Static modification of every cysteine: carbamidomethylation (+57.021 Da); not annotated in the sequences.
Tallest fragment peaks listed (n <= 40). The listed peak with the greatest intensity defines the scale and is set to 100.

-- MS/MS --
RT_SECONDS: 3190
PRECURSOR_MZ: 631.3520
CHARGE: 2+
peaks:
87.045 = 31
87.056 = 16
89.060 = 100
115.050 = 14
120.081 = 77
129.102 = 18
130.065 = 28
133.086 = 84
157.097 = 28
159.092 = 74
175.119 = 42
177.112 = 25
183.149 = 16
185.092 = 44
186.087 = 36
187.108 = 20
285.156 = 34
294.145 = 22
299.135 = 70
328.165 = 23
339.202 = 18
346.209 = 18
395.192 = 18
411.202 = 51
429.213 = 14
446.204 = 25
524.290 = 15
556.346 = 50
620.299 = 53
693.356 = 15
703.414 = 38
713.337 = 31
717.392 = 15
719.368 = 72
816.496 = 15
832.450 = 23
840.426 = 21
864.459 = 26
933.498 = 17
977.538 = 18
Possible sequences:
1. (carb)-AAVLFATDIAAR (moderate)
Marked peaks:
* 87.056 = a1
* 115.050 = b1
* 120.081 = imm(F)
* 175.119 = y1
* 186.087 = b2
* 285.156 = b3
* 717.392 = b7
* 864.459 = y8
* 977.538 = y9

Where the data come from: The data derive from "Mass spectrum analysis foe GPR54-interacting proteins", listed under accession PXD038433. Species sampled: Mus musculus. Anti-Gpr54 co-IP from RAW264.7 whole-cell lysates; on-bead urea/DTT/iodoacetamide, trypsin digestion; nanoLC C18 (15 cm MagicC18) 100 min acetonitrile gradient; Q Exactive data-dependent top-10 MS/MS; Proteome Discoverer label-free search. Sample details: strain: RAW264.7; material: macrophage cell line whole-cell lysate; time: 20 minutes; extract: anti-Gpr54 immunoprecipitation, on-bead tryptic digest. The peptides come from proteins digested with trypsin. Spectra from Q Exactive, fragmentation method HCD.